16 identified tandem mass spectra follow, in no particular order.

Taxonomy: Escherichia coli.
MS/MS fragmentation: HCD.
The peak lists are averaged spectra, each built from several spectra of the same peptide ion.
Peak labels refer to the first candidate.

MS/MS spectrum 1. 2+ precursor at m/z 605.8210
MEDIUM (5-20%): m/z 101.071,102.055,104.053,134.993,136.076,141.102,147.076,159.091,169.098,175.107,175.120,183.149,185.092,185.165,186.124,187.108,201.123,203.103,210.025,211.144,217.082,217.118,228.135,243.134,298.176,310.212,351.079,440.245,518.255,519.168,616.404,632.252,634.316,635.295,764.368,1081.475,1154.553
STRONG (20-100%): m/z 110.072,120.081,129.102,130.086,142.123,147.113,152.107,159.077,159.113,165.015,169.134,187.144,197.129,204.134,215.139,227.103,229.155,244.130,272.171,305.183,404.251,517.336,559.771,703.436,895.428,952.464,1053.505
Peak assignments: 129.10 y1-H2O, 130.09 y1-NH3, 147.11 y1, 186.12 y2-H2O, 187.11 y2-NH3, 187.14 a2, 197.13 b2-H2O, 204.13 y2, 215.14 b2, 298.18 b3-H2O, 305.18 y3, 404.25 y4, 517.34 y5, 616.40 y6, 703.44 y7
Sequence: LTTGC[Dioxidation]SVIVTGK
Reliability: 99%
Other candidates: nothing close
Mods: dioxidation on C5
Residues whose order the peaks leave open: L1-T2, T3-C5

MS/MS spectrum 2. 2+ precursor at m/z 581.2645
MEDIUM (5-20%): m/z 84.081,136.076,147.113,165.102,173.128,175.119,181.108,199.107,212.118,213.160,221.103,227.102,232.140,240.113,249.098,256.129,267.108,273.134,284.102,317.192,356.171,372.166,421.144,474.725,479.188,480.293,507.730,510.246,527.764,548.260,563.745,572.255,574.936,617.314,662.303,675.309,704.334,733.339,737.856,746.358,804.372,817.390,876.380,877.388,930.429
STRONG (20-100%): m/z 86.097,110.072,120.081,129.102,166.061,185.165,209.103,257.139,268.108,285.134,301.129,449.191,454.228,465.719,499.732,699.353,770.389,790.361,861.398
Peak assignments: 110.07 immonium H, 120.08 immonium F, 175.12 y1, 232.14 y2, 273.13 a2, 301.13 b2, 372.17 b3, 449.19 y4, 507.73 y10^2, 548.26 y5, 572.26 parent-H2O^2, 662.30 y6, 733.34 y7, 790.36 y8, 861.40 y9
Sequence: FH[Oxidation]AGANVGC[Carbamidomethyl]GR
Reliability: 99%
Other candidates: nothing close
Mods: oxidation on H2 and carbamidomethylation on C9
Residues whose order the peaks leave open: G8-C9

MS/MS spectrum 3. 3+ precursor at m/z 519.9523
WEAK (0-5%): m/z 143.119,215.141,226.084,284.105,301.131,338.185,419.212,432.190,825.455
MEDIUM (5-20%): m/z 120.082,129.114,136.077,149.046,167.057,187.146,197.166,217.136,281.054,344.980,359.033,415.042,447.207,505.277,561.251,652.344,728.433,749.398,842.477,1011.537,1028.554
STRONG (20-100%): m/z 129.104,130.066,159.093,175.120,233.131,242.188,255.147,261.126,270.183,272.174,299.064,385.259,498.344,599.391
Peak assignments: 129.10 a1, 129.11 immonium R, 136.08 immonium Y, 159.09 immonium W, 175.12 y1, 187.15 int TI-CO, 215.14 int TI, 233.13 int PY-CO, 242.19 a2, 255.15 y2-NH3, 261.13 int PY, 270.18 b2, 272.17 y2, 301.13 int WN, 385.26 y3, 447.21 int PYW, 498.34 y4, 561.25 int PYWN, 599.39 y5, 728.43 y6, 825.46 y7-NH3, 842.48 y7, 1011.54 y8-NH3, 1028.55 y8
Sequence: [Carbamidomethyl]-VIPYWNETILPR
Reliability: 99%
Other candidates: nothing close
Mods: carbamidomethylation on the N-terminus
Residues whose order the peaks leave open: V1-I2, P3-Y4

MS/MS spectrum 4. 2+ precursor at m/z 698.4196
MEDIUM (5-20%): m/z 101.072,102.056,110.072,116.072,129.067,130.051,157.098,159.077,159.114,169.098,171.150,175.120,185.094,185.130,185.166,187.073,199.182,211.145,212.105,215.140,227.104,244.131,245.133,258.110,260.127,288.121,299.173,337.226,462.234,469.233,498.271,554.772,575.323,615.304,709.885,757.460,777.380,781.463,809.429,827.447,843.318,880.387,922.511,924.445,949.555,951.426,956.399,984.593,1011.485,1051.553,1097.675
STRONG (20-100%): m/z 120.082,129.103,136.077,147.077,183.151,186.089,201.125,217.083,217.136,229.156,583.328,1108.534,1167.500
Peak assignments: 101.07 immonium Q, 175.12 y1, 186.09 b2, 299.17 b3, 757.46 y6, 984.59 y8, 1097.68 y9
Sequence: GQIINLLLDLQR
Reliability: 90%
Other candidates: nothing close
Mods: none
Residues whose order the peaks leave open: G1-Q2, N5-L6, L7-Q11

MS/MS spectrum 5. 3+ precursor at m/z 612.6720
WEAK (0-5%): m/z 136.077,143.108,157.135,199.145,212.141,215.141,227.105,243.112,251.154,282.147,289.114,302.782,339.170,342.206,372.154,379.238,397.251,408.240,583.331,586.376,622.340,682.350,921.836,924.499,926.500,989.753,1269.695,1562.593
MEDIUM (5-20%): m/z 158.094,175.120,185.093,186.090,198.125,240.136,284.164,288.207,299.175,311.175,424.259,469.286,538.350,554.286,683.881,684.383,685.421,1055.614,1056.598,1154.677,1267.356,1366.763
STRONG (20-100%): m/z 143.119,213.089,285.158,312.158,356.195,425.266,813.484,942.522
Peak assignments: 158.09 y1-NH3, 175.12 y1, 288.21 y2, 299.18 int NAL, 312.16 int PDV, 339.17 b3-H2O, 342.21 int VLE, 408.24 y3-NH3, 425.27 y3, 538.35 y4, 554.29 int PDVLE, 682.35 b6, 683.88 y11^2, 684.38 y11^2 M+1, 685.42 y5, 813.48 y6, 924.50 y7-H2O, 942.52 y7, 1055.61 y8, 1154.68 y9, 1269.70 y10, 1366.76 y11
Sequence: [Carboxymethyl]-LNALPDVLEQFIHLR
Reliability: 99%
Other candidates: nothing close
Mods: carboxymethylation on the N-terminus
Residues whose order the peaks leave open: L1-L4

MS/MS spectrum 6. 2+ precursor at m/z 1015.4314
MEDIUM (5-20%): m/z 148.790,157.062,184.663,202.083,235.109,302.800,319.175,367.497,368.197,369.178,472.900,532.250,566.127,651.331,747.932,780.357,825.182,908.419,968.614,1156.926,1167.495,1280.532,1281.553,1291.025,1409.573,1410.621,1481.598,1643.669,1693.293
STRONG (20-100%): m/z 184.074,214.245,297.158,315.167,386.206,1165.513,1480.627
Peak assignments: 319.18 y3, 369.18 b4-H2O, 532.25 b5-H2O, 651.33 y6, 780.36 y7, 908.42 y9, 1165.51 y11, 1280.53 y12, 1281.55 y12 M+1, 1409.57 y13, 1480.63 y14, 1643.67 y15
Sequence: [Carboxymethyl]-GSLAYAEDPC[Carbamidomethyl]GAEQGFSGR
Reliability: 99%
Other candidates: nothing close
Mods: carboxymethylation on the N-terminus and carbamidomethylation on C10
Residues whose order the peaks leave open: G1-A4, P9-C10, G11-A12, Q14-F16, S17-R19

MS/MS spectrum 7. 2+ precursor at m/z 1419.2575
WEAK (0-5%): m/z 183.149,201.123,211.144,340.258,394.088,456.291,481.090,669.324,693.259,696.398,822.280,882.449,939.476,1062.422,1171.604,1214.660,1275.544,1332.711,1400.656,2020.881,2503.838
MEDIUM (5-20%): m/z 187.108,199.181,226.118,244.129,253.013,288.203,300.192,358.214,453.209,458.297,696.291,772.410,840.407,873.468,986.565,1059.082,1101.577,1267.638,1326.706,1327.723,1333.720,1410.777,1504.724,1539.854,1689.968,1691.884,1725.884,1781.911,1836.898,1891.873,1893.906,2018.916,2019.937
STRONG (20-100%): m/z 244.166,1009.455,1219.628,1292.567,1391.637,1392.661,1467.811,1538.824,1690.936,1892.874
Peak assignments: 226.12 int AGP, 244.17 y2, 340.26 int LLI, 458.30 y4, 772.41 y7, 873.47 y8, 882.45 y18-H2O^2, 986.57 y9, 1101.58 y10, 1214.66 y11, 1410.78 y13, 1467.81 y14, 1538.82 y15, 1781.91 y18
Sequence: ATRLLIDIC[Carbamidomethyl]GGEAGPVIDITNEATLPK
Reliability: 90%
Other candidates: nothing close
Mods: carbamidomethylation on C9
Residues whose order the peaks leave open: A1-C9, G10-E12, P15-V16, N21-A23, T24-L25, P26-K27

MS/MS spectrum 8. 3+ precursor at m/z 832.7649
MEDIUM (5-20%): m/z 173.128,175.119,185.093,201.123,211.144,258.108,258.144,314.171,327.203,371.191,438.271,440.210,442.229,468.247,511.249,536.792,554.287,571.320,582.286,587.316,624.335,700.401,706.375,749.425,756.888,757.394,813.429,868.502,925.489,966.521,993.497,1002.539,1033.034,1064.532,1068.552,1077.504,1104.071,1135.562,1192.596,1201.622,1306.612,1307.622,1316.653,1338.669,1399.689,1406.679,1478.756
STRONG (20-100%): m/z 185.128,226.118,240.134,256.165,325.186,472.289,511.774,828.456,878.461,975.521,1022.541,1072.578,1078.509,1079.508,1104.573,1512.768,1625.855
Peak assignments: 175.12 y1, 185.13 b2, 256.17 b3, 258.11 int AAD, 325.19 int PQV, 327.20 b4, 371.19 int LAAD, 438.27 int PQVL, 440.21 int DPQV, 442.23 b5, 472.29 y4, 536.79 y10^2, 587.32 y5, 700.40 y6, 828.46 y8, 975.52 y9, 1072.58 y10, 1201.62 y11, 1316.65 y12
Sequence: ALAADPQVLLM[Carbamidomethyl]DEPFGALDPVTR
Reliability: 95%
Other candidates: nothing close
Mods: carbamidomethylation on M11
Residues whose order the peaks leave open: A1-L2, P6-M11, G16-A17, P20-T22

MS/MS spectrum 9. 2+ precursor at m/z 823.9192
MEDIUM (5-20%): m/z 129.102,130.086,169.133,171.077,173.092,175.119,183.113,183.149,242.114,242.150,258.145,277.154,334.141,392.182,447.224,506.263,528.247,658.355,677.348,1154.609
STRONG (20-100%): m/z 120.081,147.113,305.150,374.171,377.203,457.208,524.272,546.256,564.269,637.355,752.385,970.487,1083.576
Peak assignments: 120.08 immonium F, 129.10 y1-H2O, 130.09 y1-NH3, 147.11 y1, 173.09 int TA, 258.15 y2-H2O, 277.15 a2, 305.15 b2, 334.14 int FAD, 374.17 b3-H2O, 377.20 y3, 392.18 b3, 447.22 int LFAD, 506.26 y4-H2O, 524.27 y4, 546.26 b5-H2O, 564.27 b5, 637.36 y5, 677.35 b6, 752.39 y6, 970.49 y8, 1083.58 y9, 1154.61 y10
Sequence: [Formyl]-YLSTALFADLFTEK
Reliability: 98%
Other candidates: nothing close
Mods: formylation on the N-terminus
Residues whose order the peaks leave open: Y1-L2, F7-A8, T12-E13

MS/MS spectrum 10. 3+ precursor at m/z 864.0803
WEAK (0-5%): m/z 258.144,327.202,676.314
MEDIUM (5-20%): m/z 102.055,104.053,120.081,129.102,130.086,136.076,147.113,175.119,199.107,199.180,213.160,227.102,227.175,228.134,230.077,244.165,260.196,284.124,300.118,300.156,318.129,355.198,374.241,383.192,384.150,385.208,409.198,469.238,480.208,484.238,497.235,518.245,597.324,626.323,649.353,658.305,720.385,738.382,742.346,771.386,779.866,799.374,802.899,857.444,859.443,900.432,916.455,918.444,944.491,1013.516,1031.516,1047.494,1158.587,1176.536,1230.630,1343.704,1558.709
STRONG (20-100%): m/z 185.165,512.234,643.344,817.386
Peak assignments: 102.06 immonium E, 104.05 immonium M, 129.10 y1-H2O, 130.09 y1-NH3, 147.11 y1, 258.14 int VTG, 260.20 y2, 284.12 int PEG, 300.12 b3-H2O, 318.13 b3, 374.24 y3, 383.19 int PEGV, 384.15 int PGDN, 497.24 int PGDNI, 512.23 int PEGVE, 518.25 b5, 643.34 y6, 658.31 b7-H2O, 676.31 b7, 771.39 b8-H2O, 900.43 b9-H2O, 918.44 b9, 1013.52 b10-H2O, 1031.52 b10
Sequence: TTDVTGTIELPEGVEMVM[Carboxy]PGDNIK
Reliability: 90%
Other candidates: nothing close
Mods: carboxylation on M18
Residues whose order the peaks leave open: T1-D3, V4-T5, G6-T7, I8-E9, P11-M18, P19-D21

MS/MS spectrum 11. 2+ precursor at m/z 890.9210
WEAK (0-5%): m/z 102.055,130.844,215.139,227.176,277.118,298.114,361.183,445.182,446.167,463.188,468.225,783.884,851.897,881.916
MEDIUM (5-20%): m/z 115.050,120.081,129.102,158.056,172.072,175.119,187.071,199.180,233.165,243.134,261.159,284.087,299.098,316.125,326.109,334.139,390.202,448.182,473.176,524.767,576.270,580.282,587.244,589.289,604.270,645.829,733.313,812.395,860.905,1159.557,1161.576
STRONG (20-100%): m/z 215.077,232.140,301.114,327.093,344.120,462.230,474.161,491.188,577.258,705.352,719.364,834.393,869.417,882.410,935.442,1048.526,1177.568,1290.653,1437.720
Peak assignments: 102.06 immonium E, 120.08 immonium F, 158.06 b1, 175.12 y1, 187.07 int GE, 215.08 b2, 215.14 int IT, 232.14 y2, 233.17 int FI-CO, 243.13 int IE, 261.16 int FI, 277.12 int EF, 316.13 a3, 326.11 b3-H2O, 327.09 b3-NH3, 334.14 int GEF, 344.12 b3, 361.18 y3, 390.20 int EFI, 462.23 y4, 463.19 a4, 468.23 y8^2, 473.18 b4-H2O, 474.16 b4-NH3, 491.19 b4, 524.77 y9^2, 576.27 a5, 577.26 y5, 580.28 y10-H2O^2, 587.24 b5-NH3, 589.29 y10^2, 604.27 b5, 645.83 y11^2, 705.35 y6, 719.36 y12^2, 733.31 b6, 783.88 y13^2, 812.40 y14^2, 834.39 y7, 881.92 parent-H2O^2, 882.41 parent-NH3^2, 935.44 y8, 1048.53 y9, 1159.56 y10-H2O, 1177.57 y10, 1290.65 y11, 1437.72 y12
Sequence: [Carbamyl]-NGEFIEITEKDTEGR
Reliability: 99%
Other candidates: nothing close
Mods: carbamylation on the N-terminus
Residues whose order the peaks leave open: none

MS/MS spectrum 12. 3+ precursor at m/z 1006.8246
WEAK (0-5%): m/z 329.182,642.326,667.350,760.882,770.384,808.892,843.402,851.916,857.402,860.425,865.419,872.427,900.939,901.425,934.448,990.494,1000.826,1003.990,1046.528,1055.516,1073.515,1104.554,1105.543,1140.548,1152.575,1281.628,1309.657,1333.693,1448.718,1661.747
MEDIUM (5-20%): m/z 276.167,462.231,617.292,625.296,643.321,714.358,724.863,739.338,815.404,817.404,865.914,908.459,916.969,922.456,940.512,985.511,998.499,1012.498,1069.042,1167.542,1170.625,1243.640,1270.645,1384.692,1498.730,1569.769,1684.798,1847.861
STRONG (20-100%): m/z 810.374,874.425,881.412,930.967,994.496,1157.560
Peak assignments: 276.17 y2, 329.18 b3, 462.23 y4, 625.30 y5, 643.32 b5, 714.36 b6, 739.34 y6, 808.89 b14-H2O^2, 810.37 y7, 815.40 b7, 865.91 b15-H2O^2, 872.43 b8, 881.41 y8, 922.46 b16-H2O^2, 985.51 b9, 994.50 y9, 1000.83 parent-H2O^3, 1003.99 b17-H2O^2, 1157.56 y10, 1270.65 y11, 1281.63 y22^2, 1384.69 y12, 1498.73 y13, 1569.77 y14, 1684.80 y15, 1847.86 y16
Sequence: KAEQWATGLK[Carboxymethyl]YDANNIYLAANYGETR
Reliability: 99%
Other candidates: nothing close
Mods: carboxymethylation on K10
Residues whose order the peaks leave open: K1-E3, G23-E24, T25-R26

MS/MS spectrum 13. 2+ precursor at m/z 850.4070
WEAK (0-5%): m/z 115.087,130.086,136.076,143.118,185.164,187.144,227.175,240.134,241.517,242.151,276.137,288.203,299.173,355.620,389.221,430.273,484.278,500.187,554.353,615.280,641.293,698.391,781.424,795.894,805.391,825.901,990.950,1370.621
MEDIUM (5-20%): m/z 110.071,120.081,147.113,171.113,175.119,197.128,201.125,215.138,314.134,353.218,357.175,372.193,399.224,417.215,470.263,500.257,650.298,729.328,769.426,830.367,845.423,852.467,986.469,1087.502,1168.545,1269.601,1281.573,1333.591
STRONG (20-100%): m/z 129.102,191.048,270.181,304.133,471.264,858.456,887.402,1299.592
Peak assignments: 110.07 immonium H, 175.12 y1, 314.13 int PDT, 500.26 y4, 615.28 y5, 641.29 y13-H2O^2, 650.30 y13^2, 729.33 y7, 830.37 y8, 887.40 y9, 986.47 y10, 1087.50 y11, 1269.60 b13-H2O, 1281.57 y13-H2O, 1299.59 y13
Sequence: [Carbamyl]-MLLPDTVGTGGDSHTR
Reliability: 99%
Other candidates: nothing close
Mods: carbamylation on the N-terminus
Residues whose order the peaks leave open: M1-L3, P4-D5, S13-T15

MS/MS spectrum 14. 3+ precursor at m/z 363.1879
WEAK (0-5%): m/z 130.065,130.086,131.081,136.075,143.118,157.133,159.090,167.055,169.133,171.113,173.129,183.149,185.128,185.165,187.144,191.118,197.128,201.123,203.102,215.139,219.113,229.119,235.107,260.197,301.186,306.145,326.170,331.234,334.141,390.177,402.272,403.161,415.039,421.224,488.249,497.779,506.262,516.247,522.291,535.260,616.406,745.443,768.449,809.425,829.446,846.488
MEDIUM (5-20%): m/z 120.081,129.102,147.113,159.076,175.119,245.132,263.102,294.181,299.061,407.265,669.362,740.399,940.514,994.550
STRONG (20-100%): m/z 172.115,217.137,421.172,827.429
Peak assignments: 120.08 immonium F, 129.10 y1-H2O, 130.09 y1-NH3, 147.11 y1, 197.13 b2-CH4SO, 294.18 y2, 306.15 int SAF, 334.14 int AFD, 407.27 y3, 421.17 int SAFD, 522.29 y4, 669.36 y5, 740.40 y6, 809.43 y7-H2O, 827.43 y7, 940.51 y8
Sequence: M[Oxidation]ISAFDIFK
Reliability: 99%
Other candidates: nothing close
Mods: oxidation on M1
Residues whose order the peaks leave open: none

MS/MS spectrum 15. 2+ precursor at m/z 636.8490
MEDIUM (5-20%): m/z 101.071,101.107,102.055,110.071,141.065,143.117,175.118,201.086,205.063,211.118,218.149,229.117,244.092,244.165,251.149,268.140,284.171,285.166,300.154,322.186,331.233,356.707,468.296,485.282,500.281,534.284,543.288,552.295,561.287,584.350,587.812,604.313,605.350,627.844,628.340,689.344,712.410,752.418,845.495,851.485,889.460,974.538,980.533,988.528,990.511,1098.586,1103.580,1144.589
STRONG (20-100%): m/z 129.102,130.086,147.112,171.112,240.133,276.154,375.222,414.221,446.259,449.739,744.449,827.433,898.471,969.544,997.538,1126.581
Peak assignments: 101.07 a1, 101.11 immonium K, 102.06 immonium E, 129.10 y1-H2O, 130.09 y1-NH3, 143.12 int AV-CO, 147.11 y1, 171.11 int AV, 229.12 int VE, 244.09 int QD, 268.14 b2-NH3, 276.15 y2, 285.17 b2, 300.15 int AVE, 356.71 b6^2, 375.22 y3, 414.22 b7^2, 446.26 y4, 449.74 b8^2, 485.28 b4, 561.29 y5, 584.35 b5, 627.84 parent-H2O^2, 628.34 parent-H2O^2 M+1, 689.34 y6, 712.41 b6, 827.43 b7, 889.46 y8, 898.47 b8, 969.54 a9, 988.53 y9, 997.54 b9, 1098.59 a10, 1126.58 b10
Sequence: [Carbamidomethyl]-ARVTVQDAVEK
Reliability: 99%
Other candidates: nothing close
Mods: carbamidomethylation on the N-terminus
Residues whose order the peaks leave open: A1-R2

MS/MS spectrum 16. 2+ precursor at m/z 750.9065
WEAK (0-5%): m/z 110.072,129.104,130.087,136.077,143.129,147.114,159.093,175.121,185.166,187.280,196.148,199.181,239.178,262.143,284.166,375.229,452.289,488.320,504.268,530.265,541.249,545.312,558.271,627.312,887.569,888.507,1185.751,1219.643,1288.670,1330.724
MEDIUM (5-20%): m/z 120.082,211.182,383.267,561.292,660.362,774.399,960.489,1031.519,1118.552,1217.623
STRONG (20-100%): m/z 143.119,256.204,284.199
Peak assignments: 129.10 y1-H2O, 130.09 y1-NH3, 143.12 a1, 147.11 y1, 159.09 immonium W, 256.20 a2, 262.14 y2, 284.20 b2, 375.23 y3, 383.27 b3, 452.29 b4-H2O, 504.27 y4, 561.29 y5, 660.36 y6, 774.40 y7, 960.49 y8, 1031.52 y9, 1118.55 y10, 1217.62 y11, 1330.72 y12
Sequence: [Carbamidomethyl]-IIVSAWNVGELDK
Reliability: 99%
Other candidates: nothing close
Mods: carbamidomethylation on the N-terminus
Residues whose order the peaks leave open: none